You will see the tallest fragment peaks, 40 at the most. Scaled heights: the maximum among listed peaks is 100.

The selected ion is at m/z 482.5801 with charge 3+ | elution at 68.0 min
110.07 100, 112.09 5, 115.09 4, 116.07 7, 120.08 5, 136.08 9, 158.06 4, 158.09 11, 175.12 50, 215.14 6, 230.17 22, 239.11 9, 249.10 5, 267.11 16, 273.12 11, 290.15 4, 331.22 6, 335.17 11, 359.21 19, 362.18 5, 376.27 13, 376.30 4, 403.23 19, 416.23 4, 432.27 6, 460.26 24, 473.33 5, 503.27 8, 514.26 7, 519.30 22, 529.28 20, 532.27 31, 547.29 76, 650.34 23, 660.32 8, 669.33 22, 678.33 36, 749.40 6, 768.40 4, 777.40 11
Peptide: [+229.1629]-ETSMVHELN[+0.9840]R
Certainty: 0.99
Theoretical neutral mass: 1444.7183 Da
Precursor mass error: +0.1 ppm
Bond coverage: 9 of 9
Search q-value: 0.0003
Protein: Protein transport protein Sec61 subunit alpha isoform 1 (SEC61A1, P61619)
Residues: 406-415
Protein's organism: Homo sapiens
Observed mass: 1444.718 Da
Explained peaks: 175.12 y1 | 290.15 y2 | 403.23 y3 | 532.27 y4 | 669.33 y5 | 335.17 y5 2+ | 768.40 y6 | 359.21 b1 | 460.26 b2 | 547.29 b3 | 678.33 b4 | 777.40 b5 | 158.09 y1-NH3 | 273.12 y2-NH3 | 514.26 y4-H2O | 529.28 b3-H2O | 660.32 b4-H2O | 331.22 a1 | 432.27 a2 | 519.30 a3 | 650.34 a4 | 749.40 a5 | 239.11 internal-HE-CO | 249.10 internal-HE-H2O | 267.11 internal-HE | 110.07 immonium H | 112.09 immonium R-NH3 | 230.17 intact tag

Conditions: Source organism: Homo sapiens. Sample details: strain: HuCCT1; material: biliary tract cancer cells; extract: whole proteome. The peptides come from proteins digested with trypsin. Analysis was carried out on Q Exactive.